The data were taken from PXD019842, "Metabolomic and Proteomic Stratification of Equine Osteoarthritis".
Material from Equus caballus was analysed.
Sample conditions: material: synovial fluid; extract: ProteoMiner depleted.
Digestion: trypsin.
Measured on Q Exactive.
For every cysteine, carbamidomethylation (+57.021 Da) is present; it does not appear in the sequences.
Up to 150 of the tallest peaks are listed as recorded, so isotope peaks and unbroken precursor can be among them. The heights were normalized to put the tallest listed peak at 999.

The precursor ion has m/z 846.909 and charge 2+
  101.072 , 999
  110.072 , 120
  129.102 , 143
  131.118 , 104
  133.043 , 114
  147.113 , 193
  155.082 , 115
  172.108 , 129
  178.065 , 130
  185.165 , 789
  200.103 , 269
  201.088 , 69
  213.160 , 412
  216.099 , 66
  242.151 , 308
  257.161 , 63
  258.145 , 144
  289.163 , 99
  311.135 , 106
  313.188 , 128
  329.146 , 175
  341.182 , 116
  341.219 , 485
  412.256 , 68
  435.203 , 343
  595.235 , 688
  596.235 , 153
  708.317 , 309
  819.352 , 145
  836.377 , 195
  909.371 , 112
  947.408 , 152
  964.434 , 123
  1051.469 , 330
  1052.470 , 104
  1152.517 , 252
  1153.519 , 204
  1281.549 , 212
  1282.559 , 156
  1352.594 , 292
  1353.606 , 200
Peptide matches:
#1 VLQAETSQQLCCQK	secure
Modified residues: only the fixed ones
Bond coverage: 11 of 13
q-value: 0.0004
Protein's organism: Equus caballus
Cleavage: one end was not made by the enzyme
Order not fixed by the main ion series: V1-L2, C12-Q13
Fragment assignments: immonium Q 101.072; y1-H2O 129.102; immonium C(cam) 133.043; y1 147.113; internal-QA-CO 172.108; a2 185.165; internal-QA 200.103; internal-AE 201.088; b2 213.160; internal-SQ 216.099; internal-LQ 242.151; y2-H2O 257.161; y2-NH3 258.145; internal-QAE-H2O 311.135; internal-LQA 313.188; internal-QAE 329.146; b3 341.219; b4 412.256; y3 435.203; y4 595.235; y4 M+1 596.235; y5 708.317; y6-NH3 819.352; y6 836.377; y7-NH3 947.408; y7 964.434; y8 1051.469; y8 M+1 1052.470; y9 1152.517; y9 M+1 1153.519; y10 1281.549; y10 M+1 1282.559; y11 1352.594; y11 M+1 1353.606